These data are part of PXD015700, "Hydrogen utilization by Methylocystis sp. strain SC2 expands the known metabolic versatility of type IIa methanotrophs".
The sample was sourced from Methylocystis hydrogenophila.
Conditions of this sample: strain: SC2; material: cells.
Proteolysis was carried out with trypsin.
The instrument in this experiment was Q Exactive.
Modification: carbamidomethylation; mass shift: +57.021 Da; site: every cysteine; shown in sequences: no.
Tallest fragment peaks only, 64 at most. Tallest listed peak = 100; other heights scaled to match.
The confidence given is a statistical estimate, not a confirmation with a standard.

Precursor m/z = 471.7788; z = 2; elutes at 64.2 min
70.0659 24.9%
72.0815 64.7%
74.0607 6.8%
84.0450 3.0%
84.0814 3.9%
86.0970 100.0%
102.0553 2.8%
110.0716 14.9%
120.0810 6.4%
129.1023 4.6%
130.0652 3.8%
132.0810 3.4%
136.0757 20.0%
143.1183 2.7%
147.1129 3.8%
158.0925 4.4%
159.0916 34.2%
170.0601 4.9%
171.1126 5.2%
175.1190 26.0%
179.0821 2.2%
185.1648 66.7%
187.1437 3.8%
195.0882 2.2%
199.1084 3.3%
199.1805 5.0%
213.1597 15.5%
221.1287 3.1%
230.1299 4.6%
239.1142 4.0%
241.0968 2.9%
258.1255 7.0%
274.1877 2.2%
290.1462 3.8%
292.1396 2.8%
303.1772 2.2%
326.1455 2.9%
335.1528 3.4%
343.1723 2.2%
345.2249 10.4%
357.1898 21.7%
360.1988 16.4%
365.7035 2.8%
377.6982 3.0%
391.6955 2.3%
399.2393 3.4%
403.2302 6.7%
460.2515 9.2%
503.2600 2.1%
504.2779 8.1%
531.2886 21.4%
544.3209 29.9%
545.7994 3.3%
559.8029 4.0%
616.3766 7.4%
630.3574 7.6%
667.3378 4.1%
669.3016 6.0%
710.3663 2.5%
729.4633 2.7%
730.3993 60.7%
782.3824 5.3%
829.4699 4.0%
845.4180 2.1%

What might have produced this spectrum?
1) LVWAIGQR (confidence 99%)

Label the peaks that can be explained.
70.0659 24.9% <unassigned>
72.0815 64.7% <imm V>
74.0607 6.8% <unassigned>
84.0450 3.0% <imm Q-NH3>
84.0814 3.9% <unassigned>
86.0970 100.0% <imm L/I>
102.0553 2.8% <unassigned>
110.0716 14.9% <unassigned>
120.0810 6.4% <unassigned>
129.1023 4.6% <unassigned>
130.0652 3.8% <unassigned>
132.0810 3.4% <unassigned>
136.0757 20.0% <unassigned>
143.1183 2.7% <int. IG-CO>
147.1129 3.8% <unassigned>
158.0925 4.4% <y1-NH3>
159.0916 34.2% <imm W>
170.0601 4.9% <unassigned>
171.1126 5.2% <int. IG>
175.1190 26.0% <y1>
179.0821 2.2% <unassigned>
185.1648 66.7% <a2>
187.1437 3.8% <unassigned>
195.0882 2.2% <unassigned>
199.1084 3.3% <unassigned>
199.1805 5.0% <unassigned>
213.1597 15.5% <b2>
221.1287 3.1% <unassigned>
230.1299 4.6% <int. WA-CO>
239.1142 4.0% <unassigned>
241.0968 2.9% <unassigned>
258.1255 7.0% <int. WA>
274.1877 2.2% <unassigned>
290.1462 3.8% <unassigned>
292.1396 2.8% <unassigned>
303.1772 2.2% <y2>
326.1455 2.9% <unassigned>
335.1528 3.4% <unassigned>
343.1723 2.2% <y3-NH3>
345.2249 10.4% <unassigned>
357.1898 21.7% <y6-NH3++>
360.1988 16.4% <y3>
365.7035 2.8% <y6++>
377.6982 3.0% <unassigned>
391.6955 2.3% <unassigned>
399.2393 3.4% <b3>
403.2302 6.7% <unassigned>
460.2515 9.2% <unassigned>
503.2600 2.1% <unassigned>
504.2779 8.1% <unassigned>
531.2886 21.4% <unassigned>
544.3209 29.9% <y5>
545.7994 3.3% <unassigned>
559.8029 4.0% <unassigned>
616.3766 7.4% <unassigned>
630.3574 7.6% <unassigned>
667.3378 4.1% <unassigned>
669.3016 6.0% <unassigned>
710.3663 2.5% <unassigned>
729.4633 2.7% <unassigned>
730.3993 60.7% <y6>
782.3824 5.3% <unassigned>
829.4699 4.0% <y7>
845.4180 2.1% <unassigned>